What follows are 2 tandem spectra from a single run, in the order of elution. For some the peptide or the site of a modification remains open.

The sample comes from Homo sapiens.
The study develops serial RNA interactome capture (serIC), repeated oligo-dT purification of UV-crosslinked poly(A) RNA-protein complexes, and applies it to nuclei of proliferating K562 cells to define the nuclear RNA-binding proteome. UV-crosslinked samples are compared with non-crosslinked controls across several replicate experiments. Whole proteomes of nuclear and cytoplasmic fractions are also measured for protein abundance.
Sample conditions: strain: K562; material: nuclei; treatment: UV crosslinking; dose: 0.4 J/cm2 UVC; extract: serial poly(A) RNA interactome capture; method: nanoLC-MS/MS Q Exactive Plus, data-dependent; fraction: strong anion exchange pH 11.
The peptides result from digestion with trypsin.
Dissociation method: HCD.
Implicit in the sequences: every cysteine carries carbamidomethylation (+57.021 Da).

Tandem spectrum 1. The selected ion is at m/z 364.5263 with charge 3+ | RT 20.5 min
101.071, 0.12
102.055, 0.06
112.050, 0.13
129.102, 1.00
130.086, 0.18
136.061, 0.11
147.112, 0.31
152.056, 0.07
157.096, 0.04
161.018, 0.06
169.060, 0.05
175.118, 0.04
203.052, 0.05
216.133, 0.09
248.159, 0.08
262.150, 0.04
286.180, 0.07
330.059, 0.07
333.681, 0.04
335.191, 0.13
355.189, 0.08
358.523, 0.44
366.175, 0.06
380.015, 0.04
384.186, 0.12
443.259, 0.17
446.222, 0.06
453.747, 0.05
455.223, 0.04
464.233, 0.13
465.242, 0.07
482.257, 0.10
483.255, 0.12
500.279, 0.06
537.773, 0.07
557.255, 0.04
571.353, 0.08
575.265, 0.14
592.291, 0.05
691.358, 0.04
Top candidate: QGSKVQESTK [99%]
Mods: none
Monoisotopic mass: 1090.5619 Da
Intensity explained: 75%
Ion assignments:
101.071, 0.12 = a1
102.055, 0.06 = imm(E)
112.050, 0.13 = unknown
129.102, 1.00 = y1-H2O
130.086, 0.18 = y1-NH3
136.061, 0.11 = unknown
147.112, 0.31 = y1
152.056, 0.07 = unknown
157.096, 0.04 = unknown
161.018, 0.06 = unknown
169.060, 0.05 = b2-NH3
175.118, 0.04 = unknown
203.052, 0.05 = unknown
216.133, 0.09 = internal SK
248.159, 0.08 = y2
262.150, 0.04 = unknown
286.180, 0.07 = unknown
330.059, 0.07 = unknown
333.681, 0.04 = unknown
335.191, 0.13 = y3
355.189, 0.08 = unknown
358.523, 0.44 = prec-H2O^3
366.175, 0.06 = unknown
380.015, 0.04 = unknown
384.186, 0.12 = b4-NH3
443.259, 0.17 = internal SKVQ
446.222, 0.06 = y4-H2O
453.747, 0.05 = y8^2
455.223, 0.04 = unknown
464.233, 0.13 = y4
465.242, 0.07 = unknown
482.257, 0.10 = y9^2
483.255, 0.12 = b5-NH3
500.279, 0.06 = b5
537.773, 0.07 = unknown
557.255, 0.04 = unknown
571.353, 0.08 = unknown
575.265, 0.14 = y5-NH3
592.291, 0.05 = y5
691.358, 0.04 = y6

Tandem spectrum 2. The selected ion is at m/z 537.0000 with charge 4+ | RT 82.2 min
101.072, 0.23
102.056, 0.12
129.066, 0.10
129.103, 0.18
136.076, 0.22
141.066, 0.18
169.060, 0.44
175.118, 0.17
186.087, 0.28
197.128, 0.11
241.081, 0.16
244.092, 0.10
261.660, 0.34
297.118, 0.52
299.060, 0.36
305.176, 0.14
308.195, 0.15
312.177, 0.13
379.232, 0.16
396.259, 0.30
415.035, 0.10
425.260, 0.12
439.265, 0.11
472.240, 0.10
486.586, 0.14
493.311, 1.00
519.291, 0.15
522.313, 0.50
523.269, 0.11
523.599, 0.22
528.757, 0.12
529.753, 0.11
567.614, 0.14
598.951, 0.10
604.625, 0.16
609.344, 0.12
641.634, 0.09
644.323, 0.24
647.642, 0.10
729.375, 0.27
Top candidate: EGQEDQ[+0.9840]GLTKDYGNSPLHR [65%]; or EGQ[+0.9840]EDQGLTKDYGNSPLHR [15%]; or EGQEDQGLTKDYGNSPLHR picked at isotope +1 [15%]
Ion assignments for the leading candidate:
101.072, 0.23 = imm(Q)
102.056, 0.12 = a1
129.066, 0.10 = unknown
129.103, 0.18 = unknown
136.076, 0.22 = imm(Y)
141.066, 0.18 = unknown
169.060, 0.44 = b2-H2O
175.118, 0.17 = y1
186.087, 0.28 = internal GQ
197.128, 0.11 = unknown
241.081, 0.16 = unknown
244.092, 0.10 = unknown
261.660, 0.34 = y4^2
297.118, 0.52 = b3-H2O
299.060, 0.36 = unknown
305.176, 0.14 = y5^2
308.195, 0.15 = unknown
312.177, 0.13 = y2
379.232, 0.16 = unknown
396.259, 0.30 = unknown
415.035, 0.10 = unknown
425.260, 0.12 = y3
439.265, 0.11 = unknown
472.240, 0.10 = y8^2
486.586, 0.14 = y13^3
493.311, 1.00 = unknown
519.291, 0.15 = unknown
522.313, 0.50 = y4
523.269, 0.11 = unknown
523.599, 0.22 = unknown
528.757, 0.12 = unknown
529.753, 0.11 = y9^2
567.614, 0.14 = unknown
598.951, 0.10 = unknown
604.625, 0.16 = unknown
609.344, 0.12 = y5
641.634, 0.09 = unknown
644.323, 0.24 = y11^2
647.642, 0.10 = unknown
729.375, 0.27 = y13^2